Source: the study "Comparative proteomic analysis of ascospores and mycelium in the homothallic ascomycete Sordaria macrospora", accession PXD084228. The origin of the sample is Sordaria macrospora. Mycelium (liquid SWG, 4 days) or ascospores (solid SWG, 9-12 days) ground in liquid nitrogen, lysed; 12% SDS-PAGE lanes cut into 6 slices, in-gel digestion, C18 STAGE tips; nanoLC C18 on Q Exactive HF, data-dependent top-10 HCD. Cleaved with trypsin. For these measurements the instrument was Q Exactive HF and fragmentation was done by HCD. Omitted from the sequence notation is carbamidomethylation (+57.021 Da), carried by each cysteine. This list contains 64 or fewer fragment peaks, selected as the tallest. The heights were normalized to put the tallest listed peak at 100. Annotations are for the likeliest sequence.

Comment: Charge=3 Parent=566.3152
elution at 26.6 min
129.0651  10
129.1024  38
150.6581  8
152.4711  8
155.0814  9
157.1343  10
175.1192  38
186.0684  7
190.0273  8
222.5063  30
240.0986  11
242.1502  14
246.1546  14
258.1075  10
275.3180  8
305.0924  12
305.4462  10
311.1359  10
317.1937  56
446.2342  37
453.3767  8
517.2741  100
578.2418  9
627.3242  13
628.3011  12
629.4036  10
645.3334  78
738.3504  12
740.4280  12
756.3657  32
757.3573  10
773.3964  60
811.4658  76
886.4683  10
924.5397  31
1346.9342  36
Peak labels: y5 517.2741, y6 645.3334, b7 811.4658, y7 773.3964, y3 317.1937, y1 175.1192, y4 446.2342, y7-17 756.3657, b8 924.5397, internal LQ 242.1502, y2 246.1546, y6-18 627.3242, b6 740.4280, y6-17 628.3011, internal QE-18 240.0986, y8 886.4683, internal QE 258.1075
Suggested sequence: KLLQEQALQQAEAAR
Confidence: high, 99%
Formula: C72H125N23O24
Intensity explained: 70%
Bonds covered: 9 of 14
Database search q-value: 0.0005
Neutral mass: 1695.924 Da